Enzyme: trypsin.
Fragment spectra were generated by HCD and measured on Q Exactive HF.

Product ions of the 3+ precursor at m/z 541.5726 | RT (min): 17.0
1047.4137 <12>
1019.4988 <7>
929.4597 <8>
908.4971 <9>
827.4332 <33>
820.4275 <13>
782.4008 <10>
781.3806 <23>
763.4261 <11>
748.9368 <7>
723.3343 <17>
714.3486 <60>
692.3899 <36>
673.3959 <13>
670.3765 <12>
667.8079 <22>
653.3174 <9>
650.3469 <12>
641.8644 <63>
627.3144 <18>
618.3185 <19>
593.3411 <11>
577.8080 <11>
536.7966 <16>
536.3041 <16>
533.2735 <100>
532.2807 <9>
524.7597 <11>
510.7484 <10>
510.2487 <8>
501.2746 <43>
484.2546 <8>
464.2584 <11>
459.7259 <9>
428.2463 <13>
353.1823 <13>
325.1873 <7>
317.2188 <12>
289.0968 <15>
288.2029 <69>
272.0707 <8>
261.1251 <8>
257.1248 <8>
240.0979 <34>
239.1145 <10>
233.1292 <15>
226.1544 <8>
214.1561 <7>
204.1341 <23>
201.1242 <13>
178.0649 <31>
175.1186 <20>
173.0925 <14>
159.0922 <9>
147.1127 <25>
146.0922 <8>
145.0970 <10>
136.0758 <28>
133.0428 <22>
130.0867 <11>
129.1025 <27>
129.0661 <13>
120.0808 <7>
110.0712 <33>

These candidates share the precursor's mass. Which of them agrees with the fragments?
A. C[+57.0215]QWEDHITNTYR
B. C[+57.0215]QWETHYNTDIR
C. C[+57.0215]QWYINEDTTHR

Selected: B, C[+57.0215]QWETHYNTDIR. The counts of b and y ions that match are 5 for A, 9 for B and 3 for C.

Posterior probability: 99%
Labelled peaks: immonium H = 110.0712, a1 = 133.0428, immonium Y = 136.0758, immonium W = 159.0922, y1 = 175.1186, b2-NH3 = 272.0707, y2 = 288.2029, b2 = 289.0968, y7^2 = 459.7259, y8^2 = 510.2487, y8^2 isotope = 510.7484, y5 = 618.3185, y10^2 = 667.8079, y11-NH3^2 = 723.3343, y6 = 781.3806, y8 = 1019.4988
Probable co-eluting peptide: QQISYM[+15.9949]IGK [z=2] - y1 = 147.1127, y2 = 204.1341, b2 = 257.1248, y3 = 317.2188, y5 = 627.3144, y6 = 714.3486, y7 = 827.4332